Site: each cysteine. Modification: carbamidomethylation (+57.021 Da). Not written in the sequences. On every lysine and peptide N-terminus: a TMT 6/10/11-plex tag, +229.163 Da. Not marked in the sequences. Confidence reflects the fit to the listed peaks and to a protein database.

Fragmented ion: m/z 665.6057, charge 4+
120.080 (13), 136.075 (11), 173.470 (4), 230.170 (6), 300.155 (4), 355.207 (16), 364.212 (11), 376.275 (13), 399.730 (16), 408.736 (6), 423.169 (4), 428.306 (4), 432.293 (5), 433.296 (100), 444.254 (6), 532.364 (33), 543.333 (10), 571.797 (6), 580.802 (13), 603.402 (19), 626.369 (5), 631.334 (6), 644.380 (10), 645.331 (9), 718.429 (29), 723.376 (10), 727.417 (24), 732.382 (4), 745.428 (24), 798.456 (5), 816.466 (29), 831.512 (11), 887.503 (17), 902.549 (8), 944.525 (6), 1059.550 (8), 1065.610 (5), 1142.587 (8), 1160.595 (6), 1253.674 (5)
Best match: VVDTTAAGDTFVGMYALDAVGK
Certainty: near certain, 99%
Other candidates: none in contention
Modified residues: only the fixed ones
Elemental formula: C113[13C]8H193N25[15N]2O37S
Calculated mass: 2658.3980 Da
Precursor error: -1.6 ppm
Intensity explained: 79%
Cleavages seen: 18 of 21
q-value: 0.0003
Protein match: Ribokinase (CTHT_0030580, G0S3T6)
Organism: Chaetomium thermophilum
Neutral mass: 2658.394 Da
Residues whose order the peaks leave open: V1-V2, F11-V12, G13-M14
Explained peaks: 376.28 [y(1)], 433.30 [y(2)], 532.36 [y(3)], 603.40 [y(4)], 718.43 [y(5)], 831.51 [y(6)], 902.55 [y(7)], 1065.61 [y(8)], 1253.67 [y(10)], 428.31 [b(2)], 543.33 [b(3)], 644.38 [b(4)], 745.43 [b(5)], 816.47 [b(6)], 887.50 [b(7)], 944.53 [b(8)], 1059.55 [b(9)], 1160.60 [b(10)], 626.37 [b(4)-H2O], 727.42 [b(5)-H2O], 798.46 [b(6)-H2O], 1142.59 [b(10)-H2O], 300.16 [int. ALD], 423.17 [int. GMYA], 120.08 [F immonium], 136.08 [Y immonium], 230.17 [intact tag]

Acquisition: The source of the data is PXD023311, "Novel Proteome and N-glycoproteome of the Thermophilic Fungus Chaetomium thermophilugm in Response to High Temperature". The sample was prepared from Thermochaetoides thermophila. Sample conditions: strain: CGMCC 3.17990; material: mycelium; medium: CCM medium; time: 3 days growth; temperature: 30, 50 and 55 °C mixed in one TMT set; fraction: 4. Proteolysis was carried out with trypsin. Setup: Q Exactive Plus, HCD.